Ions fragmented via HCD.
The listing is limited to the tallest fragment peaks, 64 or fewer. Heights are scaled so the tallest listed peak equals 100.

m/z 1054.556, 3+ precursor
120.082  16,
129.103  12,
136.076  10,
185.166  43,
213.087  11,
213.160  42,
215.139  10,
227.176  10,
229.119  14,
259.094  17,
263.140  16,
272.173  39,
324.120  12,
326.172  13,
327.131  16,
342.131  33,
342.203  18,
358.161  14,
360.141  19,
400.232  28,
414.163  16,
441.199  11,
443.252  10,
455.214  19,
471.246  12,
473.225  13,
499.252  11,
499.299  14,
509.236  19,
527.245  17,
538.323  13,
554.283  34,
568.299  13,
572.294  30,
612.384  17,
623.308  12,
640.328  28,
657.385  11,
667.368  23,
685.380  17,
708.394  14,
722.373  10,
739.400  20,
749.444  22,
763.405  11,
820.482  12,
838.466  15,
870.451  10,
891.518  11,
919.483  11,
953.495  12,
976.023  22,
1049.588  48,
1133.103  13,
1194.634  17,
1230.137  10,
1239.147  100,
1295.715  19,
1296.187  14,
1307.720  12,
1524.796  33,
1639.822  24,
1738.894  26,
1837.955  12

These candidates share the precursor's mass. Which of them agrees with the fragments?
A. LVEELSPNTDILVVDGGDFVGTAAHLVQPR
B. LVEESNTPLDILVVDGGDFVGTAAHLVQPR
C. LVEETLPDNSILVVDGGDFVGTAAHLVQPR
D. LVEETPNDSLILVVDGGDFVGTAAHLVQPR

C
Counting the matched b and y ions gives 18 for A, 18 for B, 22 for C and 19 for D.

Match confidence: 0.99
Labelled peaks:
ion	m/z
immonium F	120.082
a2	185.166
internal PD	213.087
b2	213.160
internal TL	215.139
internal IL	227.176
internal VE	229.119
internal EE	259.094
y2	272.173
internal LPD	326.172
internal PDN	327.131
internal EET-H2O	342.131
b3	342.203
internal VEE	358.161
internal EET	360.141
y3	400.232
internal PDNS	414.163
a4	443.252
b4	471.246
internal EETL	473.225
y4	499.299
internal PDNSI	527.245
b5-H2O	554.283
b5	572.294
y5	612.384
internal PDNSIL	640.328
a6	657.385
b6-H2O	667.368
b6	685.380
y6	749.444
y7	820.482
y8	891.518
y18(2+)	919.483
y19(2+)	976.023
y10	1049.588
y22(2+)	1133.103
y24-H2O(2+)	1230.137
y24(2+)	1239.147
y12	1295.715
y15	1524.796
y16	1639.822
y17	1738.894
y18	1837.955